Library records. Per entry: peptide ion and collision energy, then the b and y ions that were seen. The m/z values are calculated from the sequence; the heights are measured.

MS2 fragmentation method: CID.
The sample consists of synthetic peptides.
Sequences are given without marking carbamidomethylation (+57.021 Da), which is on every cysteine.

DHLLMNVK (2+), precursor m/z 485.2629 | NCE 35
<peaks>
147.113, 28 (y1)
246.136, 46 (y4++)
246.181, 46 (y2)
253.093, 704 (b2)
359.220, 3 (y6++)
360.224, 73 (y3)
362.676, 3 (b6++)
366.177, 468 (b3)
412.210, 31 (b7++)
427.749, 490 (y7++)
479.261, 46 (b4)
491.265, 112 (y4)
604.349, 659 (y5)
610.302, 48 (b5)
717.433, 1000 (y6)
724.345, 56 (b6)
823.413, 151 (b7)
</peaks>

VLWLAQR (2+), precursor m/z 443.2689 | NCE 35
<peaks>
175.119, 23 (y1)
213.160, 262 (b2)
244.153, 2 (y4++)
303.178, 51 (y2)
337.193, 208 (y5++)
374.215, 242 (y3)
393.735, 34 (y6++)
399.239, 138 (b3)
487.299, 210 (y4)
512.323, 115 (b4)
583.360, 46 (b5)
673.378, 1000 (y5)
711.419, 31 (b6)
786.462, 19 (y6)
</peaks>

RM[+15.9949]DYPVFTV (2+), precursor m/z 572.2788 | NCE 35
<peaks>
219.134, 117 (y2)
304.144, 1 (b2)
340.147, 2 (b5++)
366.202, 123 (y3)
389.681, 2 (b6++)
419.171, 9 (b3)
463.215, 76 (b7++)
513.739, 1000 (b8++)
562.324, 103 (y5)
582.234, 121 (b4)
679.287, 3 (b5)
725.387, 5 (y6)
778.355, 277 (b6)
840.414, 1 (y7)
925.424, 288 (b7)
1026.471, 22 (b8)
</peaks>

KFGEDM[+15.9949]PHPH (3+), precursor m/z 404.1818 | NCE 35
<peaks>
127.068, 1 (y2++)
156.077, 166 (y1)
167.100, 8 (b3++)
195.598, 19 (y3++)
244.124, 128 (y4++)
253.130, 285 (y2)
276.171, 102 (b2)
289.134, 31 (b5++)
317.642, 274 (y5++)
362.652, 59 (b6++)
375.155, 156 (y6++)
390.188, 431 (y3)
411.179, 42 (b7++)
462.235, 131 (b4)
468.187, 380 (y8++)
487.241, 610 (y4)
541.722, 1000 (y9++)
577.262, 223 (b5)
634.277, 59 (y5)
724.297, 27 (b6)
749.304, 66 (y6)
821.350, 1 (b7)
878.346, 14 (y7)
935.368, 24 (y8)
958.409, 2 (b8)
</peaks>

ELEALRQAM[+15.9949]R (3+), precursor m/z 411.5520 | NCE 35
<peaks>
175.119, 10 (y1)
197.099, 104 (y3++)
243.134, 12 (b2)
261.129, 20 (y4++)
322.154, 76 (y2)
339.179, 1000 (y5++)
372.177, 9 (b3)
393.191, 94 (y3)
395.721, 557 (y6++)
431.240, 881 (y7++)
443.214, 5 (b4)
495.761, 315 (y8++)
521.250, 109 (y4)
529.769, 5 (b9++)
552.303, 8 (y9++)
556.298, 3 (b5)
677.351, 5 (y5)
712.399, 3 (b6)
840.457, 1 (b7)
911.495, 1 (b8)
</peaks>

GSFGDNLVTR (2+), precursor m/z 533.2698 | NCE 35
<peaks>
175.119, 45 (y1)
276.167, 254 (y2)
292.129, 15 (b3)
349.151, 51 (b4)
359.198, 1 (y6++)
375.235, 220 (y3)
387.709, 3 (y7++)
461.243, 1000 (y8++)
464.178, 50 (b5)
488.319, 88 (y4)
504.759, 32 (y9++)
578.221, 17 (b6)
602.362, 111 (y5)
691.305, 54 (b7)
717.389, 132 (y6)
774.410, 406 (y7)
790.373, 54 (b8)
891.421, 34 (b9)
921.479, 47 (y8)
</peaks>